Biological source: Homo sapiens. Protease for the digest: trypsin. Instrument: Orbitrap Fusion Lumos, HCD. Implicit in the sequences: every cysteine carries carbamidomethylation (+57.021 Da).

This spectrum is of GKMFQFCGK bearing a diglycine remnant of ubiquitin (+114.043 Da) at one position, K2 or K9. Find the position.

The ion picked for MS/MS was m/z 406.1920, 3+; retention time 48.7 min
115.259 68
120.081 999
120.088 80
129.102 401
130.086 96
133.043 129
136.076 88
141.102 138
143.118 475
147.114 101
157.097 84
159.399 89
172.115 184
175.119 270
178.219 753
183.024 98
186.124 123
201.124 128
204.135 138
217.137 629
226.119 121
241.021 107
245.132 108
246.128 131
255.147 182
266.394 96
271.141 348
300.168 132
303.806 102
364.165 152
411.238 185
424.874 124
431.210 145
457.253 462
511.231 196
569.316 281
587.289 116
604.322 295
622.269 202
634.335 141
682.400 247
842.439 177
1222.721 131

Agreement with y3 at 364.165, b3 at 431.210 and y4 at 511.231 is found for K2 but not for K9. The position is K2, as in GK[GG]MFQFCGK.

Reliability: confident
Fragment matches: immonium F at 120.081, y1-H2O at 129.102, y1-NH3 at 130.086, immonium C(cam) at 133.043, y1 at 147.114, y2-H2O at 186.124, y2 at 204.135, b2 at 300.168, y3 at 364.165, b3 at 431.210, y4 at 511.231, y5-NH3 at 622.269